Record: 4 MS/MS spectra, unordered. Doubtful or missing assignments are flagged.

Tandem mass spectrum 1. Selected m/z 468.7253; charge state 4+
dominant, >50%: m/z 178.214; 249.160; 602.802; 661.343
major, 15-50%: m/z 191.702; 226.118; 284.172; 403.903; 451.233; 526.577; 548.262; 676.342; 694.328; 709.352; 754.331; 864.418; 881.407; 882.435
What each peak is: a2 = 249.160; y2 = 284.172; y11 2+ = 661.343; y12-H2O 2+ = 709.352; y7 = 881.407
Best candidate: YLC[Carbamidomethyl]NSPQKPNDRDHK, tentative, 60%

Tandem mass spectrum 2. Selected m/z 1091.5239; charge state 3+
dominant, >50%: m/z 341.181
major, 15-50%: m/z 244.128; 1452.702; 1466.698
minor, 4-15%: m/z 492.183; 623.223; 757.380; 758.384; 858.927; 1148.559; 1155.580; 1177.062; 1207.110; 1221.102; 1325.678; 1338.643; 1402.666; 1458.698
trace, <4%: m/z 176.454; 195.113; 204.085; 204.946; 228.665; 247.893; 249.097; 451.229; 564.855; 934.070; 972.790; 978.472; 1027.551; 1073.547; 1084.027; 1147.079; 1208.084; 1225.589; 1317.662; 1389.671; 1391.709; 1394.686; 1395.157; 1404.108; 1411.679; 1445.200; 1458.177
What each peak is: internal PP = 195.113; y2 = 244.128; b2 = 249.097; y3 = 341.181; y4-H2O = 451.229; b4 = 492.183; b5 = 623.223; b16 2+ = 858.927; b20 2+ = 1084.027; b21 2+ = 1148.559; b22 2+ = 1177.062; b23 2+ = 1225.589; y25 2+ = 1325.678; b25 2+ = 1338.643; b26 2+ = 1402.666; b27-NH3 2+ = 1458.177; b27 2+ = 1466.698
Best candidate: [Gln->pyro-Glu]-QHQDMPAPRPPGPRPAPPQQEGPPEQQPPQ, good, 90%
Share of listed intensity explained: 69%; Order taken from the database: Q1-H2, Q3-D4, P6-A16, P17-Q20, P24-E25, P29-Q30

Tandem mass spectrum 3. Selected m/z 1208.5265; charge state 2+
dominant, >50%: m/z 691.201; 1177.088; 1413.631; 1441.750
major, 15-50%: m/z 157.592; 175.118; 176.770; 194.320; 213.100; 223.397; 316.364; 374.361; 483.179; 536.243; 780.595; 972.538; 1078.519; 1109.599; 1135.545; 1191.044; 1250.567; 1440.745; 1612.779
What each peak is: y4 = 536.243; b6 = 691.201; y8 = 1078.519; y9 = 1135.545; y10 = 1250.567; y11 = 1413.631; y13 = 1612.779
Best candidate: DDTDDEIAKYDGKWEVEEMK, good, 90%
Share of listed intensity explained: 38%; Order taken from the database: D1-E6, A8-K9, K13-V16, E17-K20

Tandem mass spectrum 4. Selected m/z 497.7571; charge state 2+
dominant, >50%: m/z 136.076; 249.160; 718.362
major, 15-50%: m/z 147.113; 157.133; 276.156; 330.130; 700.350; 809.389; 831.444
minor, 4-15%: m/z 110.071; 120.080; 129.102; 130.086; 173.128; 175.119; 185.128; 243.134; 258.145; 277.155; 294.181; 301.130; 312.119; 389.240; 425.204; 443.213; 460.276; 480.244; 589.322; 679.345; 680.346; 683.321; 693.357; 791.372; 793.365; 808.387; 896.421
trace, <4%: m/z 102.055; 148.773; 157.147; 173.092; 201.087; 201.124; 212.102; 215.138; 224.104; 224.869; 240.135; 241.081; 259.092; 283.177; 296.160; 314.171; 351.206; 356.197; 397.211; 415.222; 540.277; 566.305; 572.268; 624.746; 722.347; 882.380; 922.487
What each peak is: imm E = 102.055; y1-H2O = 129.102; y1-NH3 = 130.086; imm Y = 136.076; y1 = 147.113; internal AI-CO = 157.133; internal EA-CO = 173.092; internal AI = 185.128; internal EA = 201.087; internal IE-CO = 215.138; internal EE-H2O = 241.081; internal IE = 243.134; a2 = 249.160; y2-H2O = 258.145; internal EE = 259.092; y2 = 276.156; b2 = 277.155; internal EAI-H2O = 296.160; internal EEA-H2O = 312.119; internal EAI = 314.171; internal EEA = 330.130; y3 = 389.240; internal IEEA = 443.213; y4 = 460.276; y5 = 589.322; y6-H2O = 700.350; y6 = 718.362; y7 = 831.444
Best candidate: YIEEAIEK, firm, 99%
Share of listed intensity explained: 77%; Order taken from the database: none

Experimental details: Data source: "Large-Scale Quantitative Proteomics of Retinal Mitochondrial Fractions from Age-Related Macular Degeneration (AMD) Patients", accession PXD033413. Sample source (organism): Homo sapiens. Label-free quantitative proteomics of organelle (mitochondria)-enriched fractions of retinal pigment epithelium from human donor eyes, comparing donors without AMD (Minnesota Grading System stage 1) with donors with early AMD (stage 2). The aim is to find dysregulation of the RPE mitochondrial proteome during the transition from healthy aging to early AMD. RPE pellets freeze/thawed, differential centrifugation to organelle-enriched fraction; surfactant cocktail extraction, precipitation, on-pellet tryptic digestion; nano-LC (65 cm C18, 180 min) Orbitrap Fusion Lumos DDA, HCD, 240k MS1 (IonStar label-free). Proteolytic enzyme: trypsin. Acquired on Orbitrap Fusion Lumos.